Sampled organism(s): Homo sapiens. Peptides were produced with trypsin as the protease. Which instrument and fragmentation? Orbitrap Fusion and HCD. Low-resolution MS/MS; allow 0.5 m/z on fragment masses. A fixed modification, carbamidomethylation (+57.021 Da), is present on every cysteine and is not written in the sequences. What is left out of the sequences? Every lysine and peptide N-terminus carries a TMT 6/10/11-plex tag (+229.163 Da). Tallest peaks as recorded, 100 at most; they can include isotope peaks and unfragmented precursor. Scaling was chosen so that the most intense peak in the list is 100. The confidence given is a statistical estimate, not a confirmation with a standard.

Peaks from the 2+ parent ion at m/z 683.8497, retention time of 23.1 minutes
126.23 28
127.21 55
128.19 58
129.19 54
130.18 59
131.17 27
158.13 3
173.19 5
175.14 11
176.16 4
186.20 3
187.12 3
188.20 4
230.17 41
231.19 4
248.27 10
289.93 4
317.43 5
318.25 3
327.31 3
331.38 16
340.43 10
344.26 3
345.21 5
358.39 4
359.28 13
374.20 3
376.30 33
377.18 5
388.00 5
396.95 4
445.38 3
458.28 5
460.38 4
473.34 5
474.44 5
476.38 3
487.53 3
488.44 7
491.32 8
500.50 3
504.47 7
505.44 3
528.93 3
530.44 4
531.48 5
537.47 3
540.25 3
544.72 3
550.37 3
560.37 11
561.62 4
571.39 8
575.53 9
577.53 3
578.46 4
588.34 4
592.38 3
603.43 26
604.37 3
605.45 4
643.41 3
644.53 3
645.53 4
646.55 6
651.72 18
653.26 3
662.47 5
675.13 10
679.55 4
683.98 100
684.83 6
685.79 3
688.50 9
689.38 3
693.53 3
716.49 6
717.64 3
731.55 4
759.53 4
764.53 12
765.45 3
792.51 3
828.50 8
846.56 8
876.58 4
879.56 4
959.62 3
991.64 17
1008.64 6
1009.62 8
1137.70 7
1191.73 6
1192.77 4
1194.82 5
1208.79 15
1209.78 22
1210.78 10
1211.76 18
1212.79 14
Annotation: 331.38 = a1, 358.39 = y1-H2O, 359.28 = b1, 376.30 = y1, 377.18 = y1 13C, 460.38 = a2, 473.34 = y2-H2O, 474.44 = y2-NH3, 488.44 = b2, 491.32 = y2, 575.53 = a3, 603.43 = b3, 604.37 = b3 13C, 651.72 = y3, 675.13 = parent-H2O²⁺, 716.49 = b4, 717.64 = b4 13C, 764.53 = y4, 765.45 = y4 13C, 876.58 = b5, 879.56 = y5, 991.64 = b6, 1008.64 = y6
Top candidate: EEDICDK, 0.98
PTMs: only the fixed ones; Mass error: -0.2 ppm; Cleavages seen: 6 of 6; Source protein: E3 ubiquitin-protein ligase SHPRH (SHPRH, Q149N8); Organism: Homo sapiens; Observed mass: 1365.685 Da; Order taken from the database: none